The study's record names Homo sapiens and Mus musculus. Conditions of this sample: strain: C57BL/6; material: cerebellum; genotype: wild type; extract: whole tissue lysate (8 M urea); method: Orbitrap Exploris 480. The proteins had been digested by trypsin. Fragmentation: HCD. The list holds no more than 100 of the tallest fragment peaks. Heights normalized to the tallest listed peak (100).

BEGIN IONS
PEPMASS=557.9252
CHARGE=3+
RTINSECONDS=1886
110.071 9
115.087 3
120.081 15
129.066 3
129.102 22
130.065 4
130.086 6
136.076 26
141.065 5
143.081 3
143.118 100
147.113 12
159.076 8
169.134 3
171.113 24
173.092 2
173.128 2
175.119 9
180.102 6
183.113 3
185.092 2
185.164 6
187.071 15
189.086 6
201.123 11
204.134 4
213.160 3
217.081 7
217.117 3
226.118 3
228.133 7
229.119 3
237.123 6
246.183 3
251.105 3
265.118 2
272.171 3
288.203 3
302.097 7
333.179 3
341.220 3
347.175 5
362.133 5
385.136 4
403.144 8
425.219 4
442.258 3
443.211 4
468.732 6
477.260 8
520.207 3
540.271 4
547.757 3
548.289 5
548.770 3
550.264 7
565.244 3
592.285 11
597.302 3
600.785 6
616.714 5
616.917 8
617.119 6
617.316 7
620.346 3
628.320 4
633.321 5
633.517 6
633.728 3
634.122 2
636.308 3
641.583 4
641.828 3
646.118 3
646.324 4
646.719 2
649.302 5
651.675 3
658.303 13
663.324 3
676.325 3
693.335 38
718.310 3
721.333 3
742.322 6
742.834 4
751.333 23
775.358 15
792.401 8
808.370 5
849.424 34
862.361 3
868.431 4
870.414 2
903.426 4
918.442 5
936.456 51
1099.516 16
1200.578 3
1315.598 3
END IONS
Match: GLGEDTYSGVTDCARK
Estimated confidence: almost certain
Theoretical neutral mass: 1670.7570 Da | Precursor mass error: -1.9 ppm | Bonds covered: 12 of 15 | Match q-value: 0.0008 | Neutral mass: 1670.754 Da | Order taken from the database: G1-L2, C13-R15
Peak labels: 129.102 (y1-H2O), 130.086 (y1-NH3), 136.076 (imm. Y), 143.118 (a2), 147.113 (y1), 159.076 (int. GE-CO), 171.113 (b2), 173.128 (int. VT-CO), 183.113 (int. VT-H2O), 187.071 (int. GE), 189.086 (int. DT-CO), 201.123 (int. VT), 217.081 (int. DT), 228.133 (b3), 237.123 (int. TY-CO), 251.105 (int. YS), 265.118 (int. TY), 302.097 (int. GED), 347.175 (y6^2+), 403.144 (int. GEDT), 425.219 (y8^2+), 468.732 (y9^2+), 477.260 (y4), 550.264 (y10^2+), 592.285 (y5), 600.785 (y11^2+), 649.302 (y12-H2O^2+), 658.303 (y12^2+), 693.335 (y6), 718.310 (b7-H2O), 742.322 (y14-H2O^2+), 751.333 (y14^2+), 792.401 (y7), 849.424 (y8), 862.361 (b9-H2O), 918.442 (y9-H2O), 936.456 (y9), 1099.516 (y10), 1200.578 (y11), 1315.598 (y12)